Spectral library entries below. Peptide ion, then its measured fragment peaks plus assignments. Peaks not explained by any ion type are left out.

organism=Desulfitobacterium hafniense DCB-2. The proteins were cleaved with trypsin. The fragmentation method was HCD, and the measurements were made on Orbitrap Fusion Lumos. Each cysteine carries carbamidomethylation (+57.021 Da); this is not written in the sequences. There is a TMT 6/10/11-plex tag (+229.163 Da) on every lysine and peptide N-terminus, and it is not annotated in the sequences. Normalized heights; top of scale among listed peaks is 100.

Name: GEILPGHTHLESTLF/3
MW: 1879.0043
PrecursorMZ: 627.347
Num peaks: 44
110.072 39 immonium H
120.082 83 immonium F
166.088 67 y1
211.121 6 int(HT-CO)
223.157 7 int(HL-CO)
230.172 6 cleaved tag
239.116 13 int(HT)
251.152 13 int(HL)
279.173 14 y2
352.201 7 int(THL)
362.186 9 int(HLE-H2O)
380.196 8 int(HLE)
388.243 8 a2
416.239 47 b2
453.278 10 int(EILP)
467.276 14 b7++
481.244 7 int(THLE)
501.329 18 a3
508.795 23 b8-H2O++
517.800 30 b8++
529.323 93 b3
530.252 10 int(PGHTH)
577.325 24 b9-H2O++
586.330 46 b9++
614.413 10 a4
642.408 100 b4
642.873 23 b10++
643.335 7 int(PGHTHL)
643.374 27 b10++ 13C
698.389 10 b11-H2O++
698.890 14 b11-H2O++ 13C
707.394 42 b11++
707.895 56 b11++ 13C
741.905 20 b12-H2O++
742.406 33 b12-H2O++ 13C
750.910 7 b12++
751.411 12 b12++ 13C
792.429 7 b13-H2O++
796.483 30 b6
905.548 12 a7
933.543 27 b7
1006.596 6 a8
1016.580 13 b8-H2O
1034.591 28 b8
Assignment confidence: near certain